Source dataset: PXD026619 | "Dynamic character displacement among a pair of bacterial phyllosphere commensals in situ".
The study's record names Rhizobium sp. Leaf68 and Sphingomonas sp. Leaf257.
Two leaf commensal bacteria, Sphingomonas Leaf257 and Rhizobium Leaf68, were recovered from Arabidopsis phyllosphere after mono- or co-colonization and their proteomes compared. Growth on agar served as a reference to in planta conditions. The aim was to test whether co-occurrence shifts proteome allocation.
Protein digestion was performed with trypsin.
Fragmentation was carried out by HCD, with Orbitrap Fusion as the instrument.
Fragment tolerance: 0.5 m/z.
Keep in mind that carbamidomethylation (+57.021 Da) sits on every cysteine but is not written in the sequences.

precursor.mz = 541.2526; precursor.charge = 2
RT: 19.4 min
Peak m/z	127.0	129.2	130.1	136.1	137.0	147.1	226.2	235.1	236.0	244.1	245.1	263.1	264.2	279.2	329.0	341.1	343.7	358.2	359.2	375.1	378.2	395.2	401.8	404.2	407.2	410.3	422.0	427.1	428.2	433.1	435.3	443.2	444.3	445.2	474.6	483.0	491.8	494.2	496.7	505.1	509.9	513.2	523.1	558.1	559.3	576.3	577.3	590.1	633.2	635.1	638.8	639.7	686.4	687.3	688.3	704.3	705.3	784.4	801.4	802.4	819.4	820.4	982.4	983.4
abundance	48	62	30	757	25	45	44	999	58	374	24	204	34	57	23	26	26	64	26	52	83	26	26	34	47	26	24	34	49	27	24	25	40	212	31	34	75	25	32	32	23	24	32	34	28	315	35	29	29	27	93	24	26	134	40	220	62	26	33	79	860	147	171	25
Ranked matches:
- VYDQMSNPK (confidence 99%)
Modifications: none
Chemical formula: C46H72N12O16S
Monoisotopic mass: 1080.4910 Da
Matched intensity: 79%
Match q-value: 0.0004
Neutral mass: 1080.491 Da
Residues whose order the peaks leave open: none
Assigned peaks: 147.1 y1+ | 244.1 y2+ | 358.2 y3+ | 445.2 y4+ | 576.3 y5+ | 704.3 y6+ | 819.4 y7+ | 982.4 y8+ | 263.1 b2+ | 378.2 b3+ | 129.2 y1-H2O+ | 226.2 y2-H2O+ | 428.2 y4-NH3+ | 686.4 y6-H2O+ | 687.3 y6-NH3+ | 801.4 y7-H2O+ | 802.4 y7-NH3+ | 235.1 a2+ | 136.1 Y immonium | 577.3 y5+ isotope | 688.3 y6-NH3+ isotope | 705.3 y6+ isotope | 820.4 y7+ isotope | 983.4 y8+ isotope